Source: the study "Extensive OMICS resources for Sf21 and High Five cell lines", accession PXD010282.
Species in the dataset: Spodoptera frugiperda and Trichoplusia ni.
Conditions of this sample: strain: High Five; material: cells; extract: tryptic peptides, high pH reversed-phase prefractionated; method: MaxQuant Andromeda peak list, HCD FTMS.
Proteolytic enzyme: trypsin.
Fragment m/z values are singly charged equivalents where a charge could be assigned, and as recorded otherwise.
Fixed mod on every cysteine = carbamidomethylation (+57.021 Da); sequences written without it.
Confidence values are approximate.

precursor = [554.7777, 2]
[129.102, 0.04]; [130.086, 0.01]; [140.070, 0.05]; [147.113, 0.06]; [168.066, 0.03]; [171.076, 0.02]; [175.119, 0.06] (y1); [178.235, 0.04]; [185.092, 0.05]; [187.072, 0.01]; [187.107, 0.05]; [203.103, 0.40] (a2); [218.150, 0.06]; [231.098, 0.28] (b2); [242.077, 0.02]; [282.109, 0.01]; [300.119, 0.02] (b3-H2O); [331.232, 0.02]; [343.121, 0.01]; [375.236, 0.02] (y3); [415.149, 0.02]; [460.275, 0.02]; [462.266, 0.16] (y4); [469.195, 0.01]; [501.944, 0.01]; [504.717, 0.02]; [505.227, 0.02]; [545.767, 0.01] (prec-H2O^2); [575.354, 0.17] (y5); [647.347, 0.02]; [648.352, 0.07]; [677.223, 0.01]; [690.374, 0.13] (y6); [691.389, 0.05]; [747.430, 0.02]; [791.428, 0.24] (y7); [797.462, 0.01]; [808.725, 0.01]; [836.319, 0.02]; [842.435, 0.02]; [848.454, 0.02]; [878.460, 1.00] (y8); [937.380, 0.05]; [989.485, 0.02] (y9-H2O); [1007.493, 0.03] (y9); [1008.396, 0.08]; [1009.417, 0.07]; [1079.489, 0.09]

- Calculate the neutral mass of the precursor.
  Result 1107.541 Da; calc: (m/z − 1.00728) × 2.

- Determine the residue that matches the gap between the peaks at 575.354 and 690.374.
  The difference is 115.020, which corresponds to aspartate (D), residue mass 115.027.

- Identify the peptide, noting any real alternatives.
  * TESTDLSSLR - secure

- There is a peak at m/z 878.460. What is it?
  The peak at m/z 878.460 comes from y8, that is, the last 8 residues (STDLSSLR), charge 1+.